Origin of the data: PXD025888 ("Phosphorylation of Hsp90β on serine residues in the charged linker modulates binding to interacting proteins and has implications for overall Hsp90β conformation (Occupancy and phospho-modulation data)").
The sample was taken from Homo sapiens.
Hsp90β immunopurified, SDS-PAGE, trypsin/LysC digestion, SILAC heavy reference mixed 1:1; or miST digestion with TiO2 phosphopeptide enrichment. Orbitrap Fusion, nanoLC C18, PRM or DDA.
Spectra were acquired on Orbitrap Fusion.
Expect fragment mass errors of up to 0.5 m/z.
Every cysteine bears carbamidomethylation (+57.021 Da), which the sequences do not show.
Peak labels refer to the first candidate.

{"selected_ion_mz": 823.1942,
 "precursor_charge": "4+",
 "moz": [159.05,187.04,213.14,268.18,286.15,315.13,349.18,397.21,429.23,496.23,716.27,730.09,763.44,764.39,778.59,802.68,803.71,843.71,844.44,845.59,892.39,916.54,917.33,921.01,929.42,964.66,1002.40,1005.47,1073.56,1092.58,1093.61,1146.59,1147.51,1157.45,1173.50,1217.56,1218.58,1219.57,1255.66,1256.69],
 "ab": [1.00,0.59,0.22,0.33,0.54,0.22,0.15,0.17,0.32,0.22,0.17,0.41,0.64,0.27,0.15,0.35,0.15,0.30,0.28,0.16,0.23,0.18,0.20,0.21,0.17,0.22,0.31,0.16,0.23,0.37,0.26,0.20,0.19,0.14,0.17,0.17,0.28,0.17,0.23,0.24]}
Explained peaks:
159.05: a2
187.04: b2
268.18: y2
286.15: b3
397.21: y3
496.23: y4
730.09: b14^2
763.44: y7
764.39: y7 iso1
778.59: b15^2
802.68: y14^2 or y22-H2O^3
892.39: y8 or b17^2
916.54: y16^2
921.01: y25^3
964.66: y26^3
1002.40: y27^3
1005.47: y9
1073.56: b10-NH3
1092.58: y10
1093.61: y10 iso1
1255.66: y11
Sequence: SVVLMSHLGR(+10.01)PDGVPMPDK(+8.01)YSLEPVAVELK(+8.01), 99%
PTMs: a heavy SILAC label on R10, a heavy SILAC label on K19 and a heavy SILAC label on K30
Chemical formula: C128[13C]18H239N29[15N]8O43S2
Error: +0.5 ppm
Intensity explained: 64%
Neutral mass: 3288.748 Da
Order not shown by the fragments: S1-V2, S6-V14, M16-K19, L22-E23, P24-A26, L29-K30